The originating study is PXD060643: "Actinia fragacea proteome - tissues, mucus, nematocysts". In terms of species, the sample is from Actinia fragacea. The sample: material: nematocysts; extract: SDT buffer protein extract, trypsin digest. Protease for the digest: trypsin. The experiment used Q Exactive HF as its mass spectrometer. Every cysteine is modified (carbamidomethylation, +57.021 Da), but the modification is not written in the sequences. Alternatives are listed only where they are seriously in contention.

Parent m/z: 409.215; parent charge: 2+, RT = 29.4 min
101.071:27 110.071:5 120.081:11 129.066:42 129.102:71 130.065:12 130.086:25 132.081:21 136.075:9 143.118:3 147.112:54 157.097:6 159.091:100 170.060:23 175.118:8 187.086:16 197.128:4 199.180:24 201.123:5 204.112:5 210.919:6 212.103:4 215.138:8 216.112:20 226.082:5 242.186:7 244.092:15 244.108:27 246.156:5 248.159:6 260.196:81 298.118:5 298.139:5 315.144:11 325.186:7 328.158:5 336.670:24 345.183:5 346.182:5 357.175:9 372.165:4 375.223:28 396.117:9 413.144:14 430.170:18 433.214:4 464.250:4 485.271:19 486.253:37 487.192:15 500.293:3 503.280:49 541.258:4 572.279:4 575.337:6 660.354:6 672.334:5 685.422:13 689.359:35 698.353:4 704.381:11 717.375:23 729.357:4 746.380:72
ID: AGWQDLK 99%
Monoisotopic mass: 816.4130 Da | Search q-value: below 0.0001
Peak assignments: imm. W at 159.091 | y2 at 260.196 | y6 at 746.380 | y1-H2O at 129.102 | y1 at 147.112 | y4 at 503.280 | b2 at 129.066 | y4-NH3 at 486.253 | y5 at 689.359 | y3 at 375.223 | a2 at 101.071 | int GW at 244.108 | y1-NH3 at 130.086 | y5-NH3(2+) at 336.670 | int GW-CO at 216.112 | y4-H2O at 485.271 | int WQD at 430.170 | int QD at 244.092 | int GWQD at 487.192 | b3 at 315.144 | int QDL at 357.175 | y2-H2O at 242.186 | y5-NH3 at 672.334 | y5(2+) at 345.183 | int GWQ at 372.165 | y6-NH3 at 729.357